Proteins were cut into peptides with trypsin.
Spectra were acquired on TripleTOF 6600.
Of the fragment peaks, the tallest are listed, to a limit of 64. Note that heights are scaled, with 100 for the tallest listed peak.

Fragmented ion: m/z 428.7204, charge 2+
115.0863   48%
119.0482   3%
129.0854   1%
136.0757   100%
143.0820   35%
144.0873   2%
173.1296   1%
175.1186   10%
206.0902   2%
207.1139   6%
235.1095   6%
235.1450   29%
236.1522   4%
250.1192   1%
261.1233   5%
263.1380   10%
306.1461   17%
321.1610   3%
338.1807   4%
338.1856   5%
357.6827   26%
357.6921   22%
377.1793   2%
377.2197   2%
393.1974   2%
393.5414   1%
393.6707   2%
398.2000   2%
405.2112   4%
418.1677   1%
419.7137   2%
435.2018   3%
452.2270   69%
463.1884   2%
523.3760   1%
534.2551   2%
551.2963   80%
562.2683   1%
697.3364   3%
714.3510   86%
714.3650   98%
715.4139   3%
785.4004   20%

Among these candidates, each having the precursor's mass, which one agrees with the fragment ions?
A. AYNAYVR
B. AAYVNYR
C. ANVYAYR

B (AAYVNYR). The b and y ion matches total 4 for A, 11 for B and 4 for C.

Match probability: 99%
Ion assignments: 175.1186 = y1; 338.1807 = y2; 452.2270 = y3; 551.2963 = y4; 714.3510 = y5; 357.6827 = y5 2+; 785.4004 = y6; 393.1974 = y6 2+; 143.0820 = b2; 306.1461 = b3; 405.2112 = b4; 321.1610 = y2-NH3; 435.2018 = y3-NH3; 534.2551 = y4-NH3; 697.3364 = y5-NH3; 115.0863 = a2; 377.2197 = a4; 419.7137 = parent-H2O 2+; 207.1139 = AY-CO internal; 235.1095 = AY internal; 235.1450 = YV-CO internal; 263.1380 = YV internal; 377.1793 = YVN internal; 136.0757 = imm(Y); 144.0873 = b2 13C; 236.1522 = YV-CO internal 13C